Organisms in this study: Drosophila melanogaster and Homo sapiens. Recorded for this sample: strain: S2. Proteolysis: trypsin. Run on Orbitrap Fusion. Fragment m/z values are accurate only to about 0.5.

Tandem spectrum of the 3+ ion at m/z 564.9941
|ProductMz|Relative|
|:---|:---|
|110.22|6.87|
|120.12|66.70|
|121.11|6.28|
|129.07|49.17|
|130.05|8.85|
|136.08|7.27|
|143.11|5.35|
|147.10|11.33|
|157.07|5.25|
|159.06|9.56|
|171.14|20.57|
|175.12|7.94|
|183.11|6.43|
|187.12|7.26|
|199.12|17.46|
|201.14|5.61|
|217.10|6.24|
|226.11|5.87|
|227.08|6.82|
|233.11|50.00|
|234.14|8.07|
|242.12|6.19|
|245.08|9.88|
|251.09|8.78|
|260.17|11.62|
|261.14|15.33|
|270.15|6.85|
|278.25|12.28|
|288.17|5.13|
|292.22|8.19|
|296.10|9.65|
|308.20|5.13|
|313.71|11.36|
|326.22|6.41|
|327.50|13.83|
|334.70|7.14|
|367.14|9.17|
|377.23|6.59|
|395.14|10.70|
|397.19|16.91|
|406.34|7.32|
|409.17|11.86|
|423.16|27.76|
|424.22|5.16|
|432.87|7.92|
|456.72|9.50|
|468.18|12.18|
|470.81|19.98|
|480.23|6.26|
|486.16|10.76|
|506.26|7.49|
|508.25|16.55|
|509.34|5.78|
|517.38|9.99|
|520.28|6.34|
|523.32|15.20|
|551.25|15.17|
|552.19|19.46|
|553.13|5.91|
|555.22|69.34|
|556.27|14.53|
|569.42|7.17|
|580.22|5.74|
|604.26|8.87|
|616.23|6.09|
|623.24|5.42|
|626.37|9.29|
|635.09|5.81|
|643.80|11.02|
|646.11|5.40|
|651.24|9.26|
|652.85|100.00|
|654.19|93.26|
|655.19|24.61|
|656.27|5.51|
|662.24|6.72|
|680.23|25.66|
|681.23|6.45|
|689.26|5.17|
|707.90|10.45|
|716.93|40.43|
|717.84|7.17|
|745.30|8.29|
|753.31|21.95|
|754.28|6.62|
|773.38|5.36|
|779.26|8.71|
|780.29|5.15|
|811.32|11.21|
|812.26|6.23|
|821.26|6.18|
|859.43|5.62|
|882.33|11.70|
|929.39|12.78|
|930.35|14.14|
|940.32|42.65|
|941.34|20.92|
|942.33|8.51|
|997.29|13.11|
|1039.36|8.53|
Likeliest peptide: FLKPPLDEVVSAHLK
P(correct): 99%
Mods: none
Calculated monoisotopic mass: 1691.9610 Da
Precursor error: -0.3 ppm
Explained intensity: 58%
Cleavages seen: 14 of 14
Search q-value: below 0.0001
Protein's organism: Drosophila melanogaster
Peaks accounted for: 147.10 y1 +K, 260.17 y2 +L, 397.19 y3 +H, 199.12 y3++, 468.18 y4 +A, 555.22 y5 +S, 278.25 y5++, 654.19 y6 +V, 753.31 y7 +V, 377.23 y7++, 882.33 y8 +E, 997.29 y9 +D, 652.85 y12++ +PPL, 716.93 y13++ +K, 773.38 y14++ +L, 261.14 b2 +FL, 486.16 b4 +KP, 292.22 b5++ +P, 811.32 b7 +LD, 406.34 b7++, 940.32 b8 +E, 470.81 b8++, 1039.36 b9 +V, 520.28 b9++, 129.07 y1-H2O, 242.12 y2-H2O, 233.11 a2, 604.26 y11++ or b11-H2O++, 120.12 imm F, 556.27 y5 iso1, 655.19 y6 iso1, 754.28 y7 iso1, 812.26 b7 iso1, 941.34 b8 iso1